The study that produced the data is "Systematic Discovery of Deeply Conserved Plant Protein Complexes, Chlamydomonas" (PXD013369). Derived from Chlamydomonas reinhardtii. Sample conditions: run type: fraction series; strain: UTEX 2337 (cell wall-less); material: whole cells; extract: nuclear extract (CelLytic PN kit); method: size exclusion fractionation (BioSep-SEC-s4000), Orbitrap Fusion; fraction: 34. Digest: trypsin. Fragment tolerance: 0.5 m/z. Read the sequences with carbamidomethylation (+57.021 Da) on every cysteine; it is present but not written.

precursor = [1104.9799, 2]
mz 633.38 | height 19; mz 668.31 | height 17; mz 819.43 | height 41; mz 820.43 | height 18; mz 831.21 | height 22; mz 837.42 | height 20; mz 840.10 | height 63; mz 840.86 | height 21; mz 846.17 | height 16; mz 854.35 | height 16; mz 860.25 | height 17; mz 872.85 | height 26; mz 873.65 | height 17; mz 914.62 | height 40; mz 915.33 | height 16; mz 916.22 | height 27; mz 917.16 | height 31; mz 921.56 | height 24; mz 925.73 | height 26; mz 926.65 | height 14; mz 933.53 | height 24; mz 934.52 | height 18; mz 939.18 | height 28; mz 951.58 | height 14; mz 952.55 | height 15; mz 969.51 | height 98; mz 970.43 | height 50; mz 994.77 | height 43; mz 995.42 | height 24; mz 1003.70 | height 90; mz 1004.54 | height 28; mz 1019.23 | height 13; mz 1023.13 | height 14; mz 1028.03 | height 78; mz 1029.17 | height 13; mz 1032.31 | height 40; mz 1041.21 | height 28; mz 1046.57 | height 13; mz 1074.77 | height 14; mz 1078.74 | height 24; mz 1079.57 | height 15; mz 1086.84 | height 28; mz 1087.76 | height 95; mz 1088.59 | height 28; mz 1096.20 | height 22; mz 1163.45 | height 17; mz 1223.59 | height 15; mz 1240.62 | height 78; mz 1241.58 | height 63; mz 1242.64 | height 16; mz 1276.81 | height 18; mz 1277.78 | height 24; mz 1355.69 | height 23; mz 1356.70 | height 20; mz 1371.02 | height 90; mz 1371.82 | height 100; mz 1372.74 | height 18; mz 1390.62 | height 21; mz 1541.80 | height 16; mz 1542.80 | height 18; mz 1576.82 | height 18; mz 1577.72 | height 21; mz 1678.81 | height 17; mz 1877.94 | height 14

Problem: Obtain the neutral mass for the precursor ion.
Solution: 2207.945 Da, calculated as (m/z − 1.00728) × 2.

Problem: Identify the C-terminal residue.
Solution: Lysine (K).

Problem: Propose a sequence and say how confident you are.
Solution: ATVSGDHWDHGLNGENWEGK
Estimated confidence: near certain
Alternatives: none

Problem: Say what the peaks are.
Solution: 969.51 (b9), 1003.70 (b18++), 1240.62 (y11), 1241.58 (y11 isotope), 840.10 (y14++), 970.43 (b9 isotope), 819.43 (y7), 1032.31 (b19++), 939.18 (b17++), 933.53 (y8), 1355.69 (y12), 1096.20 (p-H2O++), 1577.72 (b15 isotope), 1390.62 (b13), 1356.70 (y12 isotope), 633.38 (y5), 934.52 (y8 isotope), 820.43 (y7 isotope), 1542.80 (y13 isotope), 1276.81 (b12), 1576.82 (b15), 668.31 (b7), 1678.81 (y14), 1163.45 (b11), 846.17 (b16++), 1541.80 (y13), 854.35 (b8), 1223.59 (y11-NH3), 951.58 (b9-H2O), 1046.57 (y9), 1019.23 (y18++)

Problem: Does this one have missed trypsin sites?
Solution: Zero missed sites.